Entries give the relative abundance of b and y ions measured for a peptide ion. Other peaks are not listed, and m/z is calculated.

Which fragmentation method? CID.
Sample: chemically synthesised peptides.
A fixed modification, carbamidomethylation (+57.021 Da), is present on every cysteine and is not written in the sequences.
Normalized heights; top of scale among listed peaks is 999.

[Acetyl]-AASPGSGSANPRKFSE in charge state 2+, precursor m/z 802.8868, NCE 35
667.328  999 "y13 2+" / 710.844  280 "y14 2+" / 763.410  190 "y6" / 1333.650  190 "y13" / 746.363  100 "y15 2+" / 1092.543  90 "y10" / 685.844  80 "b14 2+" / 877.453  70 "y7" / 1236.597  60 "y12" / 729.360  50 "b15 2+"
948.490  40 "y8" / 1035.522  40 "y9" / 590.291  30 "y11 2+" / 618.802  30 "y12 2+" / 1095.518  30 "b12" / 1179.575  30 "y11" / 272.124  20 "b3" / 382.161  20 "y3" / 510.256  20 "y4" / 546.775  20 "y10 2+"
666.357  20 "y5" / 1223.613  20 "b13" / 1420.682  10 "y14"

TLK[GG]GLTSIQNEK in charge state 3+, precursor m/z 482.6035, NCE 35
616.336  999 "y10 2+" / 464.777  260 "b8 2+" / 518.257  260 "y4" / 410.214  160 "y7 2+" / 466.756  150 "y8 2+" / 215.139  120 "b2" / 364.719  120 "b6 2+" / 631.341  110 "y5" / 718.373  110 "y6" / 390.198  100 "y3"
627.382  100 "b5" / 359.690  90 "y6 2+" / 585.828  80 "b10 2+" / 316.174  70 "y5 2+" / 728.430  60 "b6" / 408.235  50 "b7 2+" / 672.878  50 "y11 2+" / 495.267  40 "y9 2+" / 514.298  40 "b4" / 528.806  40 "b9 2+"
650.349  40 "b11 2+" / 229.142  30 "b3 2+" / 314.195  30 "b5 2+" / 457.277  30 "b3" / 815.462  30 "b7" / 819.421  30 "y7" / 147.113  20 "y1" / 259.632  20 "y4 2+" / 276.155  20 "y2" / 257.653  10 "b4 2+"

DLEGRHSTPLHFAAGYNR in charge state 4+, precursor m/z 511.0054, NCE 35
604.968  999 "y16 3+" / 487.913  480 "b13 3+" / 580.284  400 "y5" / 464.234  330 "b12 3+" / 561.954  260 "y15 3+" / 622.313  250 "b11 2+" / 622.968  250 "b17 3+" / 651.321  250 "y6" / 415.182  200 "b4" / 573.296  160 "y10 2+"
553.783  100 "b10 2+" / 399.698  90 "y7 2+" / 623.820  90 "y11 2+" / 667.336  80 "y12 2+" / 229.118  70 "b2" / 798.389  70 "y7" / 354.675  60 "b6 2+" / 452.225  60 "y3" / 468.228  60 "y8 2+" / 398.191  50 "b7 2+"
490.913  40 "y13 3+" / 497.241  40 "b9 2+" / 445.226  30 "y12 3+" / 448.715  30 "b8 2+" / 530.599  30 "b15 3+" / 175.119  20 "y1" / 290.646  20 "y5 2+" / 358.161  20 "b3" / 382.533  20 "y10 3+" / 416.216  20 "y11 3+"
571.283  20 "b5" / 642.662  20 "y17 3+" / 695.847  20 "b12 2+" / 708.342  20 "b6" / 524.770  10 "y9 2+" / 542.946  10 "y14 3+" / 795.374  10 "b7"

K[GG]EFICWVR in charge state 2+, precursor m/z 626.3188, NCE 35
880.450  999 "y6" / 620.297  390 "y4" / 733.381  390 "y5" / 519.256  250 "b3" / 372.188  230 "b2" / 460.267  210 "y3" / 1077.519  140 "b7" / 792.371  110 "b5" / 1009.492  100 "y7" / 274.187  70 "y2"
632.340  60 "b4" / 978.450  60 "b6" / 367.194  10 "y5 2+" / 505.250  10 "y7 2+"

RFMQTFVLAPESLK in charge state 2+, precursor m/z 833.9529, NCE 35
1094.582  999 "b9" / 573.324  500 "y5" / 1023.544  330 "b8" / 644.361  210 "y6" / 910.460  200 "b7" / 1320.677  150 "b11" / 757.445  120 "y7" / 1520.793  120 "b13" / 347.229  110 "y3" / 811.392  100 "b6"
1407.709  60 "b12" / 856.514  40 "y8" / 1003.582  30 "y9" / 455.734  20 "b7 2+" / 512.276  20 "b8 2+" / 563.276  20 "b4" / 664.324  20 "b5" / 1104.630  20 "y10" / 1510.797  20 "y13" / 260.197  10 "y2"
476.271  10 "y4" / 704.358  10 "b12 2+" / 1191.634  10 "b10"

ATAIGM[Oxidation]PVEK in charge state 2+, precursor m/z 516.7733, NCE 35
676.333  999 "y6" / 430.731  410 "y8 2+" / 357.213  320 "b4" / 789.417  260 "y7" / 886.434  260 "b9" / 860.455  250 "y8" / 472.277  200 "y4" / 757.391  200 "b8" / 561.270  110 "b6" / 276.155  100 "y2"
244.129  90 "b3" / 481.255  90 "y9 2+" / 619.312  90 "y5" / 414.235  70 "b5" / 173.092  60 "b2" / 395.212  60 "y7 2+" / 658.323  30 "b7" / 147.113  20 "y1" / 375.224  20 "y3"